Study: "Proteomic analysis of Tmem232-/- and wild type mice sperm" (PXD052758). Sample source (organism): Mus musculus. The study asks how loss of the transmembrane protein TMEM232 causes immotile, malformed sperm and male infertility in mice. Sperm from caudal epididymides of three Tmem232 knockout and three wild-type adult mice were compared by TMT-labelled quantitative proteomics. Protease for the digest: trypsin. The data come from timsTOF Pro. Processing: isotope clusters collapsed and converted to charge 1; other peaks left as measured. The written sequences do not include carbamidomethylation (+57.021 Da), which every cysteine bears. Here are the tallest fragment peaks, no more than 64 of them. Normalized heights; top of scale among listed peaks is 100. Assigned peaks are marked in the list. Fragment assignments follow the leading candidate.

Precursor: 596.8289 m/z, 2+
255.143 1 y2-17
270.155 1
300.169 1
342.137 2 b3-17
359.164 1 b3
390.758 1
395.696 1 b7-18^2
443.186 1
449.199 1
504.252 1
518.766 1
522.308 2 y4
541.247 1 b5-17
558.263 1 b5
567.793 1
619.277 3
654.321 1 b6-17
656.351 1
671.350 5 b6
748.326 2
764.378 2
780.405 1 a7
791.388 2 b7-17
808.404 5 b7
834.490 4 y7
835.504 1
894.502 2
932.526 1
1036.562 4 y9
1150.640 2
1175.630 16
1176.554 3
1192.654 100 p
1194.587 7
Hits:
1. RSDAQIHIPR - 0.99
Modifications: none; Formula: C50H85N19O15; Cleavages seen: 5 of 9; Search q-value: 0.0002; Protein: Alpha-1-antitrypsin 1-4 (Serpina1d, Q00897); Residues: 299-308; Order taken from the database: S2-D3, A4-Q5, I8-R10